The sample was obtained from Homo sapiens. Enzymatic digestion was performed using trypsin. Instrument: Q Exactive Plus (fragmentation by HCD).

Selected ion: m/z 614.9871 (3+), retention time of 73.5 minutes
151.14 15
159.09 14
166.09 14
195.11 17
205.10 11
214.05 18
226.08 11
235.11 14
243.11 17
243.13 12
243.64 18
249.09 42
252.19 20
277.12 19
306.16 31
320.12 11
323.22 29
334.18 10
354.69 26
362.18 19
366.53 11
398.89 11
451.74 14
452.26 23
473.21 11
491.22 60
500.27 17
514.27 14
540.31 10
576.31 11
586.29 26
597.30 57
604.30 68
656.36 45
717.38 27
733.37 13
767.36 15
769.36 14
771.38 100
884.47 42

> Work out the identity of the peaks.
151.14 is y1 +K(+4.03) | 252.19 is y2 +T | 323.22 is y3 +A | 656.36 is y6 +GFE | 771.38 is y7 +D | 884.47 is y8 +L | 249.09 is b2 +TM(+15.99) | 362.18 is b3 +L | 491.22 is b4 +E | 604.30 is b5 +L | 717.38 is b6 +L | 473.21 is b4-H2O | 540.31 is b5-CH4SO | 586.29 is b5-H2O | 334.18 is a3 | 576.31 is a5 | 205.10 is int GF | 243.11 is int NQ | 243.13 is int LE | 277.12 is int FE | 320.12 is int DGF

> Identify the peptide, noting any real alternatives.
- TM(+15.99)LELLNQLDGFEATK(+4.03) | confident, 99%

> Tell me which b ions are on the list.
b2, b3, b4, b5 and b6.

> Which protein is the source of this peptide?
26S proteasome regulatory subunit 8 (PSMC5, P62195), residues 272 to 287.